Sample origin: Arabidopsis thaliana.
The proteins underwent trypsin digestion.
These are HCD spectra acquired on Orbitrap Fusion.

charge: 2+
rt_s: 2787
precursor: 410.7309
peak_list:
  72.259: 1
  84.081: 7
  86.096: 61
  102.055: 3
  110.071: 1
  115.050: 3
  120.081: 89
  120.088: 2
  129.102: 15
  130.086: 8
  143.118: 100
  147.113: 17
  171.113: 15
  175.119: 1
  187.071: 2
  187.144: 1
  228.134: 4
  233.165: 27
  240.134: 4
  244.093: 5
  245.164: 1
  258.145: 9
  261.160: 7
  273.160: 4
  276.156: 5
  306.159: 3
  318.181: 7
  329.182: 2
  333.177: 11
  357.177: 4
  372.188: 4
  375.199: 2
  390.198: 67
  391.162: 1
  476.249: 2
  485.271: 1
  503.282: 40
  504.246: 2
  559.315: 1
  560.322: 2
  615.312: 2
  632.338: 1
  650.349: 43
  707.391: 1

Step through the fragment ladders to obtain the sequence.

The precursor, m/z 410.7309 with charge state 2+, has neutral mass 819.447 Da.

Reading the y ions from the C-terminus, with water plus a proton (19.018) as the start:
y1 147.113: +128.095 = K
y2 276.156: +129.043 = E
y3 333.177: +57.021 = G
y4 390.198: +57.021 = G
y5 503.282: +113.084 = L/I
y6 650.349: +147.067 = F
MH+ - last y ion: 170.11 = a gap that fits A + V, or G + L/I (order open)

Reading the b ions from the N-terminus, with a proton (1.007) as the start:
b2 171.113: +170.106 = a gap that fits A + V, or G + L/I (order open)
b3 318.181: +147.068 = F

These singly charged ions give only part of the sequence: [gap 170.106]FLGGEK. I and L are not distinguished.

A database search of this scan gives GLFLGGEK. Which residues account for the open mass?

Gap 170.106 -> GL (170.106)
The whole peptide comes to 819.449 Da, against 819.447 measured.

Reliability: 99%
Assignments: immonium K-NH3 (84.08), immonium L/I (86.10), immonium E (102.06), GG internal (115.05), immonium F (120.08), y1-H2O+ (129.10), y1-NH3+ (130.09), a2+ (143.12), y1+ (147.11), b2+ (171.11), GE internal (187.07), LGG internal (228.13), LF-CO internal (233.17), GGE internal (244.09), y2-H2O+ (258.15), LF internal (261.16), y2+ (276.16), b3+ (318.18), y3+ (333.18), LGGE internal (357.18), y4-H2O+ (372.19), FLGG internal (375.20), y4+ (390.20), y5-H2O+ (485.27), y5+ (503.28), y6-H2O+ (632.34), y6+ (650.35)